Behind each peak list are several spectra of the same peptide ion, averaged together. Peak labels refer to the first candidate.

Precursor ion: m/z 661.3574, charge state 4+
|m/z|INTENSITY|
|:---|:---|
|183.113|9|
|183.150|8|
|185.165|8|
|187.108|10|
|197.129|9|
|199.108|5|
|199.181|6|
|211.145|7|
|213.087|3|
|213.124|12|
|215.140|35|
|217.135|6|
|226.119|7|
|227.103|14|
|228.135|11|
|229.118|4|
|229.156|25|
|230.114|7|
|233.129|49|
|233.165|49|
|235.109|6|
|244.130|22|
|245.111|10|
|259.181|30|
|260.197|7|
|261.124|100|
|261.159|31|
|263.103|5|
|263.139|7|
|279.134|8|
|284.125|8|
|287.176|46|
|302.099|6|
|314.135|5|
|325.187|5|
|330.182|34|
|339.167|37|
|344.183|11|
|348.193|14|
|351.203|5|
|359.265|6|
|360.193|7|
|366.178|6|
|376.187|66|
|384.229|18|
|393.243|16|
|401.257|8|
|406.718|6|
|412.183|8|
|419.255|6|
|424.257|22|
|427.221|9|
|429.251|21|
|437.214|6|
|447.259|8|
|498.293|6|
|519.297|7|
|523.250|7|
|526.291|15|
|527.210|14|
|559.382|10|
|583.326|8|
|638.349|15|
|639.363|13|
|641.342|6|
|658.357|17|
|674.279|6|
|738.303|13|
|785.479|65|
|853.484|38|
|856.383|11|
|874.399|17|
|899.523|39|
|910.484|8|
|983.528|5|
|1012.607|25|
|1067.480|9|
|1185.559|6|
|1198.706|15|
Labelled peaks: 226.119 -> internal PGA | 233.165 -> a2 | 260.197 -> y2 | 261.159 -> b2 | 302.099 -> internal ADD | 314.135 -> internal PES | 325.187 -> internal INP | 330.182 -> b3-H2O | 348.193 -> b3 | 359.265 -> y3 | 366.178 -> internal PNPG | 376.187 -> internal DFL | 393.243 -> y7++ | 412.183 -> internal PGAAD | 424.257 -> internal VINP | 427.221 -> internal PESL | 429.251 -> b4-H2O | 437.214 -> internal PNPGA | 447.259 -> b4 | 498.293 -> y9-NH3++ | 526.291 -> internal PESLV | 527.210 -> internal PGAADD | 559.382 -> y5 | 639.363 -> internal PESLVI | 658.357 -> b6 | 785.479 -> y7 | 899.523 -> y8 | 1012.607 -> y9 | 1198.706 -> y11
Sequence: LFSVPNPGAADDFLSVINPESLVIK
ID confidence: 0.90
Chemical formula: C122H192N28O37
Species: Escherichia coli

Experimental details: Sample source (organism): Escherichia coli. Fragmented by HCD.